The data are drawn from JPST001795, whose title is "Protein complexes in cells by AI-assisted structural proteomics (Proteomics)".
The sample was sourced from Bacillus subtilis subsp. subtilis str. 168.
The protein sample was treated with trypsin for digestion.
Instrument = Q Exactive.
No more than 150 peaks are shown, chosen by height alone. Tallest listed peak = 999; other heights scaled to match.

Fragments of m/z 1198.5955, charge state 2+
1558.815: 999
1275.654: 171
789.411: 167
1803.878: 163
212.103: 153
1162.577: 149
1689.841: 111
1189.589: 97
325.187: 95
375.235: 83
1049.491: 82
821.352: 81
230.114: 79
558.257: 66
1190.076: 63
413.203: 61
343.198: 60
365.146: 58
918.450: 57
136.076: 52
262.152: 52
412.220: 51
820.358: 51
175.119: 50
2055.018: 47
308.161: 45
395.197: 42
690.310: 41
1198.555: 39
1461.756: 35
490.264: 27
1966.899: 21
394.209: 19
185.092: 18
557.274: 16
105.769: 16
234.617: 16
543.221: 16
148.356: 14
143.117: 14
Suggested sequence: QTISYNMPSVLLMEGELDISR (firm)
Theoretical neutral mass: 2395.1763 Da
Mass error: +0.0 ppm
Share of listed intensity explained: 89%
Bonds covered: 15 of 20
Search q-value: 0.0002
From protein: Surfactin synthase subunit 2 (srfAB, Q04747)
Protein positions: 2115-2135
Protein's organism: Bacillus subtilis
Order not fixed by the main ion series: Q1-T2, S4-Y5, S9-V10, G15-L17
Peak assignments: 1558.815: y14+; 1275.654: y11+; 789.411: y7+; 1803.878: y16+; 212.103: b2-H2O+; 1162.577: y10+; 1689.841: y15+; 1189.589: precursor-H2O++; 325.187: b3-H2O+; 375.235: y3+; 1049.491: y9+; 821.352: b7-NH3+; 230.114: b2+; 1190.076: precursor-NH3++; 413.203: b4-NH3+; 343.198: b3+; 365.146: int(SYN); 918.450: y8+; 136.076: Y immonium; 262.152: y2+; 412.220: b4-H2O+; 820.358: b7-H2O+; 175.119: y1+; 690.310: b6-NH3+; 1461.756: y13+; 490.264: y4+; 185.092: int(PS)